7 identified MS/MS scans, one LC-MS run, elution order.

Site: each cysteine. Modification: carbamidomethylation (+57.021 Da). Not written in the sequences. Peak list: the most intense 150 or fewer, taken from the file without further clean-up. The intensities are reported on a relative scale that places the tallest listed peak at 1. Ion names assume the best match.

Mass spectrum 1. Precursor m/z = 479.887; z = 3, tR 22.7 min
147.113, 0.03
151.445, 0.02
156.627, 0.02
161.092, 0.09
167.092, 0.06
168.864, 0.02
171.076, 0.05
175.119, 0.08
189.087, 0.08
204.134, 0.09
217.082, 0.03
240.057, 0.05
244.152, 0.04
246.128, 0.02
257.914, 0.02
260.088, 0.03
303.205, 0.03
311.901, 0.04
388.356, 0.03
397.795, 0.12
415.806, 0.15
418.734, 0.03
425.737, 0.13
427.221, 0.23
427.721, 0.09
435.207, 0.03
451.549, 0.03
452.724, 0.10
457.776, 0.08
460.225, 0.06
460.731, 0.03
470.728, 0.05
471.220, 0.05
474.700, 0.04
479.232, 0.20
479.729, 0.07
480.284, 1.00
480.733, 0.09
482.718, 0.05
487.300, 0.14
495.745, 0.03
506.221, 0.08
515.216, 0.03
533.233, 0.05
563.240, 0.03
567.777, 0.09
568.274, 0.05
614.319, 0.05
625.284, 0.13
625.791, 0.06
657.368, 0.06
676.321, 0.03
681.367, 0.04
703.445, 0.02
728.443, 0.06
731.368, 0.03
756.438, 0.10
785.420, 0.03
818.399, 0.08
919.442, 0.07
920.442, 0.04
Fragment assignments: 175.119 y1, 487.300 y4, 244.152 y4 2+, 731.368 y6, 818.399 y7, 919.442 y8, 460.225 y8 2+, 495.745 y9 2+, 567.777 y11 2+, 625.284 y12 2+, 189.087 b2, 171.076 b2-H2O, 161.092 a2, 260.088 int(DGS), 460.731 y8 2+ M+1, 568.274 y11 2+ M+1, 625.791 y12 2+ M+1, 920.442 y8 M+1
Peptide call: STDGSATSEDPSKR
Estimated confidence: high
Molecular formula: C55H92N18O27
Calculated mass: 1436.6379 Da

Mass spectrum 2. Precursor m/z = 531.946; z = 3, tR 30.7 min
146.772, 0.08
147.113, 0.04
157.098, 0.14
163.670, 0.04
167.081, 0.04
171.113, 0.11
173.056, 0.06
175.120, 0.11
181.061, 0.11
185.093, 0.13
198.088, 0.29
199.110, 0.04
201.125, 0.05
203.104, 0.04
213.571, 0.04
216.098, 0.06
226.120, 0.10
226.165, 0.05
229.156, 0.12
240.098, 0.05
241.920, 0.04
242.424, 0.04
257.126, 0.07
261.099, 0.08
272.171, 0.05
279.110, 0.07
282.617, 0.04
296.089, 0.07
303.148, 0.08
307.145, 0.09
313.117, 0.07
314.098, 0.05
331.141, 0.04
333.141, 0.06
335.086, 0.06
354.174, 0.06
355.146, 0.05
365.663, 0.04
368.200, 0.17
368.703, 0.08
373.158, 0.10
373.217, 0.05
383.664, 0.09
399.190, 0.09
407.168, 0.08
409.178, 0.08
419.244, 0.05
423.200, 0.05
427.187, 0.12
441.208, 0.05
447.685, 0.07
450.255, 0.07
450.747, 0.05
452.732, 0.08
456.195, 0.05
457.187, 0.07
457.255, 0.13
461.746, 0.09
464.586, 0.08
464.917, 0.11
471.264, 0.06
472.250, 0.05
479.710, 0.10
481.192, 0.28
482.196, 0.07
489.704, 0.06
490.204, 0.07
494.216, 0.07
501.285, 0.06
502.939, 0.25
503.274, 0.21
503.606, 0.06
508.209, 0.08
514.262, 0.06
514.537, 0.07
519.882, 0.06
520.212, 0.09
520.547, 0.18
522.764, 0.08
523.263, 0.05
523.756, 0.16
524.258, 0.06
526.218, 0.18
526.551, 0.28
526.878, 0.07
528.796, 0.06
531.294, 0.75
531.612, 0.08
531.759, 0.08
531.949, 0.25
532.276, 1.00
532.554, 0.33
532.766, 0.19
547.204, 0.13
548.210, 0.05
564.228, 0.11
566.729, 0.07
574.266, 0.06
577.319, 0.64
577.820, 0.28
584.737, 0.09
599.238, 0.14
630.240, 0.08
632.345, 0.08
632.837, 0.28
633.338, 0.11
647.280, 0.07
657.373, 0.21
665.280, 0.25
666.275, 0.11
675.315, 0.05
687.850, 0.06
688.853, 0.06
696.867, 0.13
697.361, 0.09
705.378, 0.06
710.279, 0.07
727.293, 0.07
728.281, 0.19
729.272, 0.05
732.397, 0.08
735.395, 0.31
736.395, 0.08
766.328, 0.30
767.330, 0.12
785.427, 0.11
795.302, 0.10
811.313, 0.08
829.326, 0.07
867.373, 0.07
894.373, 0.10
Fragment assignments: 175.120 y1, 501.285 y4, 735.395 y6, 368.200 y6 2+, 472.250 y8 2+, 528.796 y9 2+, 577.319 y10 2+, 705.378 y12 2+, 502.939 y13 3+, 185.093 b2, 441.208 b4, 632.345 y11-H2O 2+, 632.837 y11-NH3 2+, 696.867 y12-NH3 2+, 167.081 b2-H2O, 423.200 b4-H2O, 157.098 a2, 531.949 precursor 3+, 419.244 int(PLAH), 368.703 y6 2+ M+1, 503.274 y13 3+ M+1, 503.606 y13 3+ M+2, 577.820 y10 2+ M+1, 633.338 y11-NH3 2+ M+1, 736.395 y6 M+1
Peptide call: SPQQPLAHPHQPTR
Estimated confidence: high
Molecular formula: C69H108N24O20
Calculated mass: 1592.8172 Da

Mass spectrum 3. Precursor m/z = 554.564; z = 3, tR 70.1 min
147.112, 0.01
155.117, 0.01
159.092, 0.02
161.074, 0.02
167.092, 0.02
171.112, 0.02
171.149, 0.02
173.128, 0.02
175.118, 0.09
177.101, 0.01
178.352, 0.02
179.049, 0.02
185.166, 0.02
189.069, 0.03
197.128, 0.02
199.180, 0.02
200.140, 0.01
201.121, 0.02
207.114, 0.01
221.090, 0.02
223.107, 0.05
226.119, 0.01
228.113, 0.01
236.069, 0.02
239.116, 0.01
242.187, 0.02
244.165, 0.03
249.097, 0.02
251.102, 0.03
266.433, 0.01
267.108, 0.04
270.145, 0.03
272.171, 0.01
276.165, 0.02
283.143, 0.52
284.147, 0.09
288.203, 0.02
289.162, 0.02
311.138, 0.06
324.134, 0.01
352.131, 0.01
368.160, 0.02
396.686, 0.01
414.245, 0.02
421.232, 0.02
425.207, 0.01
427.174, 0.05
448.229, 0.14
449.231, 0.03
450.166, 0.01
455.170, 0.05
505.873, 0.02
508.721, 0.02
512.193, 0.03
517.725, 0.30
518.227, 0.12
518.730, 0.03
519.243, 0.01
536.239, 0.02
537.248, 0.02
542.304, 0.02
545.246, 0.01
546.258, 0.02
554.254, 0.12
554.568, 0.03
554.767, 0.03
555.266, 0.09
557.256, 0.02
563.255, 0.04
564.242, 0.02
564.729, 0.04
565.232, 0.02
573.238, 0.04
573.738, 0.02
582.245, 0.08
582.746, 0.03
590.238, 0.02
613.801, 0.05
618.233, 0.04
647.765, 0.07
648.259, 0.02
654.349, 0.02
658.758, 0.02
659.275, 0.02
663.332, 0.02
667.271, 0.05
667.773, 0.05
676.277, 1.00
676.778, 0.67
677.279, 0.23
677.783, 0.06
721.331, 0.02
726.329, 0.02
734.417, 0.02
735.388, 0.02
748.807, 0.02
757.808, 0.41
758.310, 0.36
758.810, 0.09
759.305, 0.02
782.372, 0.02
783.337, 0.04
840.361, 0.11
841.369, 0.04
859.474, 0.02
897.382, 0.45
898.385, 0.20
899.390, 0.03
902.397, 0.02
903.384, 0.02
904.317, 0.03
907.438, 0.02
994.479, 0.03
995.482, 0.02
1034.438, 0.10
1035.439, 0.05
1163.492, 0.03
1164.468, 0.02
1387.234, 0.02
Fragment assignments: 175.118 y1, 448.229 y3, 563.255 y4, 783.337 y6, 840.361 y7, 897.382 y8, 1034.438 y9, 517.725 y9 2+, 1163.492 y10, 582.245 y10 2+, 647.765 y11 2+, 676.277 y12 2+, 757.808 y13 2+, 311.138 b2, 368.160 b3, 545.246 y4-H2O, 508.721 y9-H2O 2+, 573.238 y10-H2O 2+, 667.271 y12-H2O 2+, 748.807 y13-H2O 2+, 283.143 a2, 161.074 int(GM-CO), 189.069 int(GM), 221.090 int(YG), 249.097 int(EH-H2O), 267.108 int(EH), 352.131 int(YGM), 455.170 int(GMEH), 159.092 W immonium, 284.147 a2 M+1, 449.231 y3 M+1, 518.227 y9 2+ M+1, 518.730 y9 2+ M+2, 573.738 y10-H2O 2+ M+1, 582.746 y10 2+ M+1, 667.773 y12-H2O 2+ M+1, 676.778 y12 2+ M+1, 677.279 y12 2+ M+2, 677.783 y12 2+ M+3, 758.310 y13 2+ M+1, 758.810 y13 2+ M+2, 759.305 y13 2+ M+3, 841.369 y7 M+1, 898.385 y8 M+1, 899.390 y8 M+2, 1035.439 y9 M+1
Peptide call: FYGMEHGGGYDSWR
Estimated confidence: high
Molecular formula: C75H96N20O22S
Calculated mass: 1660.6729 Da

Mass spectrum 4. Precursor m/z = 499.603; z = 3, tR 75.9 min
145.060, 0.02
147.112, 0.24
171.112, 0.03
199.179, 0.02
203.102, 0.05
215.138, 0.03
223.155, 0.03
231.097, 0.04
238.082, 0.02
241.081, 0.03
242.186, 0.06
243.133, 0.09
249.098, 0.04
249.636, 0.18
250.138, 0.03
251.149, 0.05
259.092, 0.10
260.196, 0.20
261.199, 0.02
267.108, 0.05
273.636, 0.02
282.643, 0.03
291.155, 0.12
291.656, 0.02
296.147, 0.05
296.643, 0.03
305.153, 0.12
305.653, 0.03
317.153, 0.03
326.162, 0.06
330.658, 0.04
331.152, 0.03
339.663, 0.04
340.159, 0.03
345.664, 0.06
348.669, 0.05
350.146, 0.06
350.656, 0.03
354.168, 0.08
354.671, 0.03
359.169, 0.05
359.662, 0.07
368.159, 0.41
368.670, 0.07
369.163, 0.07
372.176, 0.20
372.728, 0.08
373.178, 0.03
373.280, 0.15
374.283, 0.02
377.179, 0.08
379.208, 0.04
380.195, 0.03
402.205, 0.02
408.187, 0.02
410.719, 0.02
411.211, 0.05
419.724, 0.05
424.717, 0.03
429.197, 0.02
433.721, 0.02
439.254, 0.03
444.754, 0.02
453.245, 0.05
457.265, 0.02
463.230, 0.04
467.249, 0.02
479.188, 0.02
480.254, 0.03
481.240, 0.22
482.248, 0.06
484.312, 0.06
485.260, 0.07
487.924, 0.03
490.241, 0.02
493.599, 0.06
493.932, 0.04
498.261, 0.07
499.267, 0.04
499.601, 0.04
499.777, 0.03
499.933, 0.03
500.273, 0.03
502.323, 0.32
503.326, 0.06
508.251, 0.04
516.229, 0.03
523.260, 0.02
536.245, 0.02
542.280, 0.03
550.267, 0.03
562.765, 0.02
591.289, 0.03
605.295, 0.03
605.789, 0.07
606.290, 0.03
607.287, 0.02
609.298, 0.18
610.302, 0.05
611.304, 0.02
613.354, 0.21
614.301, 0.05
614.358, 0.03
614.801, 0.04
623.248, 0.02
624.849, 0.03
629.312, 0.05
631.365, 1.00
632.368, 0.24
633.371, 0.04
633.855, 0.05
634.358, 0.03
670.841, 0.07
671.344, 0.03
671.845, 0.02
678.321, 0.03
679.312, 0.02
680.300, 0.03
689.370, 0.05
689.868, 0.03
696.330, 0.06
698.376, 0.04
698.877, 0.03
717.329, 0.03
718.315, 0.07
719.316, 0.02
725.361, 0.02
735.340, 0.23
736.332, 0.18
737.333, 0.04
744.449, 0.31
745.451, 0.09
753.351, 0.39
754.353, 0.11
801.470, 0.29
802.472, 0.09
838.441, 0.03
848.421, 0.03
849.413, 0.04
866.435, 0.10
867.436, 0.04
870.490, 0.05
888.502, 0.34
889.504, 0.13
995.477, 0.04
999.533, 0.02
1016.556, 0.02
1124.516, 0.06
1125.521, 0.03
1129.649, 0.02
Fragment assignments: 147.112 y1, 260.196 y2, 373.280 y3, 502.323 y4, 631.365 y5, 744.449 y6, 372.728 y6 2+, 801.470 y7, 888.502 y8, 444.754 y8 2+, 1016.556 y9, 1129.649 y10, 633.855 y11 2+, 698.376 y12 2+, 231.097 b2, 368.159 b3, 481.240 b4, 609.298 b5, 305.153 b5 2+, 696.330 b6, 348.669 b6 2+, 753.351 b7, 377.179 b7 2+, 866.435 b8, 433.721 b8 2+, 995.477 b9, 1124.516 b10, 562.765 b10 2+, 242.186 y2-H2O, 484.312 y4-H2O, 613.354 y5-H2O, 870.490 y8-H2O, 999.533 y9-NH3, 624.849 y11-H2O 2+, 689.370 y12-H2O 2+, 350.146 b3-H2O, 463.230 b4-H2O, 591.289 b5-H2O, 296.147 b5-H2O 2+, 296.643 b5-NH3 2+, 678.321 b6-H2O, 339.663 b6-H2O 2+, 735.340 b7-H2O, 736.332 b7-NH3, 848.421 b8-H2O, 849.413 b8-NH3, 424.717 b8-H2O 2+, 203.102 a2, 340.159 a3, 453.245 a4, 725.361 a7, 838.441 a8, 493.599 precursor-H2O 3+, 499.601 precursor 3+, 145.060 int(SG), 171.112 int(GL), 215.138 int(LE-CO), 223.155 int(HI-CO), 241.081 int(EE-H2O), 243.133 int(LE), 249.098 int(EH-H2O), 251.149 int(HI), 259.092 int(EE), 267.108 int(EH), 354.168 int(LEE-H2O), 372.176 int(LEE), 379.208 int(HIQ), 380.195 int(EHI), 429.197 int(GLEE), 485.260 int(LEEL), 508.251 int(EHIQ), 261.199 y2 M+1, 305.653 b5 2+ M+1, 369.163 b3 M+1, 373.178 int(LEE) M+1, 374.283 y3 M+1, 482.248 b4 M+1, 493.932 precursor-H2O 3+ M+1, 499.933 precursor 3+ M+1, 503.326 y4 M+1, 610.302 b5 M+1, 611.304 b5 M+2, 614.358 y5-H2O M+1, 632.368 y5 M+1, 633.371 y5 M+2, 634.358 y11 2+ M+1, 689.868 y12-H2O 2+ M+1, 698.877 y12 2+ M+1, 737.333 b7-NH3 M+1, 745.451 y6 M+1, 754.353 b7 M+1, 802.472 y7 M+1, 867.436 b8 M+1, 889.504 y8 M+1, 1125.521 b10 M+1
Peptide call: TEHIQSGLEELIK
Estimated confidence: high
Molecular formula: C65H109N17O23
Calculated mass: 1495.7882 Da

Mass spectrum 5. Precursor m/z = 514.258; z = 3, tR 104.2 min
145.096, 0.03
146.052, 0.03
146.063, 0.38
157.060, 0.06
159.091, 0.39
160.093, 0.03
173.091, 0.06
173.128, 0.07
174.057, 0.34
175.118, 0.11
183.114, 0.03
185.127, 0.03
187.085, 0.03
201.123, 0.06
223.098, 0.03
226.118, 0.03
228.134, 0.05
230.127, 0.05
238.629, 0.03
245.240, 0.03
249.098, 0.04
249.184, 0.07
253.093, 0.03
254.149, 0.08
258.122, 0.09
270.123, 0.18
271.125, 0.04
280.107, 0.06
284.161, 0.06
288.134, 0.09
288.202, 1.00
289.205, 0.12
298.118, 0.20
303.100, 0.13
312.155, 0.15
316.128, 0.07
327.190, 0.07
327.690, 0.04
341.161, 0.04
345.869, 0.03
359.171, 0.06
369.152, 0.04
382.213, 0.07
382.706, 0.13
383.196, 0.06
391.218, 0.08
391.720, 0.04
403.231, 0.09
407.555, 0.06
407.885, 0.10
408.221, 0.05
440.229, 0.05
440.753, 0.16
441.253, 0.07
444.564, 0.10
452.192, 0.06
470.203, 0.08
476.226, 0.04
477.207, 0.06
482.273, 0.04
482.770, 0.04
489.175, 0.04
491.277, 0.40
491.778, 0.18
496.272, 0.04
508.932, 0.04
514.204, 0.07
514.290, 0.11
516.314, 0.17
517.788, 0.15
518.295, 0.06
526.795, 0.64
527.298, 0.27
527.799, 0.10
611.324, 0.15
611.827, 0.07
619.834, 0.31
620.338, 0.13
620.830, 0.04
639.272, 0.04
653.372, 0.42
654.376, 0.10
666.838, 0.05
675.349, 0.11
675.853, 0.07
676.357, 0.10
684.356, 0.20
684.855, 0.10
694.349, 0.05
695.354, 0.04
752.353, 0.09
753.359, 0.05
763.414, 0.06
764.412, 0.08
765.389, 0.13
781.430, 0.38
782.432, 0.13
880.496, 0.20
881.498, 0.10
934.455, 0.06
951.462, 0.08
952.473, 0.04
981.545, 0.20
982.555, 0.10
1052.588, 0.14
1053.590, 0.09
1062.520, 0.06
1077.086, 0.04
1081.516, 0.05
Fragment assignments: 175.118 y1, 288.202 y2, 403.231 y3, 516.314 y4, 653.372 y5, 327.190 y5 2+, 781.430 y6, 391.218 y6 2+, 880.496 y7, 440.753 y7 2+, 981.545 y8, 491.277 y8 2+, 1052.588 y9, 526.795 y9 2+, 619.834 y10 2+, 684.356 y11 2+, 174.057 b1, 303.100 b2, 489.175 b3, 763.414 y6-H2O, 382.213 y6-H2O 2+, 382.706 y6-NH3 2+, 482.273 y8-H2O 2+, 517.788 y9-H2O 2+, 611.324 y10-NH3 2+, 675.349 y11-H2O 2+, 146.063 a1, 145.096 int(AT-CO), 173.091 int(AT), 173.128 int(TV-CO), 183.114 int(TV-H2O), 201.123 int(TV), 228.134 int(VQ), 230.127 int(WA-CO), 258.122 int(WA), 288.134 int(EW-CO), 298.118 int(EW-H2O), 316.128 int(EW), 341.161 int(WAT-H2O), 359.171 int(WAT), 159.091 W immonium, 160.093 W immonium M+1, 289.205 y2 M+1, 327.690 y5 2+ M+1, 391.720 y6 2+ M+1, 441.253 y7 2+ M+1, 491.778 y8 2+ M+1, 527.298 y9 2+ M+1, 527.799 y9 2+ M+2, 611.827 y10-NH3 2+ M+1, 620.338 y10 2+ M+1, 654.376 y5 M+1, 675.853 y11-H2O 2+ M+1, 676.357 y11-H2O 2+ M+2, 684.855 y11 2+ M+1, 782.432 y6 M+1, 881.498 y7 M+1, 982.555 y8 M+1, 1053.590 y9 M+1
Peptide call: (+42.01)-MEWATVQHLDLR
Estimated confidence: high
Molecular formula: C68H105N19O20S
Calculated mass: 1539.7504 Da

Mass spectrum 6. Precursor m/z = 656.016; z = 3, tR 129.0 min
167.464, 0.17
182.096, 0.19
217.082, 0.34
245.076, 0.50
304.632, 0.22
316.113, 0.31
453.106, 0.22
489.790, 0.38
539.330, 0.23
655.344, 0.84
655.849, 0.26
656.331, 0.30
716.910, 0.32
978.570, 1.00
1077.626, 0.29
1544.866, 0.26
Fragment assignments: 978.570 y8, 489.790 y8 2+, 245.076 b2, 316.113 b3, 217.082 a2
Peptide call: DEAMSEILVPIIEHTLR
Estimated confidence: fairly high
Molecular formula: C86H144N22O28S
Calculated mass: 1965.0241 Da

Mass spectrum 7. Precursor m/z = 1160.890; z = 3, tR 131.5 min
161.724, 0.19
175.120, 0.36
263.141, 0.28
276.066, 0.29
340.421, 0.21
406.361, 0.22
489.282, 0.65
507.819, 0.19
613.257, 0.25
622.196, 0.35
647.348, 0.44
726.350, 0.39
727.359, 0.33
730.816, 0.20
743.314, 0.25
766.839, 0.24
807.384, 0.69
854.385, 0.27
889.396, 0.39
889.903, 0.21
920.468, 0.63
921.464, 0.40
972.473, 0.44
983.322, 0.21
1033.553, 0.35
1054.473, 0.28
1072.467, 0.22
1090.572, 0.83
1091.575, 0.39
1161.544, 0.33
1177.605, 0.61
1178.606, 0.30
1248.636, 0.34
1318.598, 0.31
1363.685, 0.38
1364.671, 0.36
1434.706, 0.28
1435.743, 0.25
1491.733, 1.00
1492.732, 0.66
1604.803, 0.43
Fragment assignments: 175.120 y1, 489.282 y4, 647.348 y6, 807.384 y7, 920.468 y8, 1033.553 y9, 1090.572 y10, 1177.605 y11, 1248.636 y12, 1363.685 y13, 1434.706 y14, 1491.733 y15, 1604.803 y16, 972.473 b9, 1318.598 b12, 276.066 int(CD), 613.257 int(PSQEGN), 921.464 y8 M+1, 1091.575 y10 M+1, 1178.606 y11 M+1, 1492.732 y15 M+1
Peptide call: FVPSQEGNICSVCDLAVIGADASGLLCSASQVR
Estimated confidence: fairly high
Molecular formula: C145H238N42O51S3
Calculated mass: 3479.6483 Da

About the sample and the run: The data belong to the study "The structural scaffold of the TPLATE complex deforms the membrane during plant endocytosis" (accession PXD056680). Organism(s): Arabidopsis thaliana. Purified TPLATE complex crosslinked with DSSO in solution, reduced, alkylated, Trypsin/LysC digested; nanoLC on 50 cm μPAC C18 column, Orbitrap Fusion Lumos data-dependent acquisition with stepped HCD. The protease here was trypsin.